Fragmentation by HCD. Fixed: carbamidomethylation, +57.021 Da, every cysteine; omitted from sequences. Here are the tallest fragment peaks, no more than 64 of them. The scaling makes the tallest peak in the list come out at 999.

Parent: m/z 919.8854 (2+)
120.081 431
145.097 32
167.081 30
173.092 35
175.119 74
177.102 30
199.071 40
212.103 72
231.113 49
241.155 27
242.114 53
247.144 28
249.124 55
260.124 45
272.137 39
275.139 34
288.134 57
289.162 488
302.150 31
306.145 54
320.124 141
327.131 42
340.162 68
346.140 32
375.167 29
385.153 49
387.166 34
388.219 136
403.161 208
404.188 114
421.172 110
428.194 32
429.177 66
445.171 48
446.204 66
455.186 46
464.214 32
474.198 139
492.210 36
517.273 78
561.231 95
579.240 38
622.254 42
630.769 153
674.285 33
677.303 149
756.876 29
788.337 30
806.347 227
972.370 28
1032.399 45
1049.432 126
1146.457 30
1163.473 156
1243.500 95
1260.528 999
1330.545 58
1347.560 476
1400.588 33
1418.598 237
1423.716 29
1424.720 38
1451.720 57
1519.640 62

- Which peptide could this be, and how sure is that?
  DGFTASPNQDECLDNR 0.99

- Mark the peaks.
  * 120.081 = F immonium
* 145.097 = internal TA-CO
* 173.092 = internal TA
* 175.119 = y1
* 212.103 = internal PN
* 231.113 = internal FT-H2O
* 242.114 = internal TAS-H2O
* 249.124 = internal FT
* 260.124 = internal TAS
* 272.137 = y2-NH3
* 288.134 = internal GFT-H2O
* 289.162 = y2
* 306.145 = internal GFT
* 320.124 = b3
* 340.162 = internal PNQ
* 387.166 = y3-NH3
* 403.161 = b4-H2O
* 404.188 = y3
* 421.172 = b4
* 455.186 = internal PNQD
* 464.214 = a5
* 474.198 = b5-H2O
* 492.210 = b5
* 517.273 = y4
* 561.231 = b6-H2O
* 579.240 = b6
* 622.254 = y10-NH3++
* 630.769 = y10++
* 674.285 = y11++
* 677.303 = y5
* 788.337 = y6-H2O
* 806.347 = y6
* 1032.399 = y8-NH3
* 1049.432 = y8
* 1146.457 = y9-NH3
* 1163.473 = y9
* 1243.500 = y10-NH3
* 1260.528 = y10
* 1330.545 = y11-NH3
* 1347.560 = y11
* 1400.588 = y12-H2O
* 1418.598 = y12
* 1519.640 = y13